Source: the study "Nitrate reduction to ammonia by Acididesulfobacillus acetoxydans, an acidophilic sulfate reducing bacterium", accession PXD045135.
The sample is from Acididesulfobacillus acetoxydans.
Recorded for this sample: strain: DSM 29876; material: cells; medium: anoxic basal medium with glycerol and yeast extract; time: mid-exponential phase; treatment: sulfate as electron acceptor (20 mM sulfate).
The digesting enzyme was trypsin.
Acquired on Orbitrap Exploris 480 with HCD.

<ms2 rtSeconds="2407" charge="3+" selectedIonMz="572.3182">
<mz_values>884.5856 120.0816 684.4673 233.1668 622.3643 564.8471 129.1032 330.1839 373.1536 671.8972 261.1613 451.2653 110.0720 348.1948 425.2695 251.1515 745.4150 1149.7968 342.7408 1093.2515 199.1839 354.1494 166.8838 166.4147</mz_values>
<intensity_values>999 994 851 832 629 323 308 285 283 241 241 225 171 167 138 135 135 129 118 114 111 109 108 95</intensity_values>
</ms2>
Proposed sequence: (-17.03)-QNFVDKVGELLTGRR (confidence 0.90)
Molecular formula: C75H123N23O23 | Theoretical neutral mass: 1713.9162 Da | Explained intensity: 35% | From protein: Signal recognition particle receptor FtsY (ftsY, A0A8S0X0R1) | Protein positions: 17-31
Assigned peaks:
120.0816  immonium F
622.3643  y11^2
564.8471  y10^2
373.1536  b3
671.8972  y12^2
451.2653  y8^2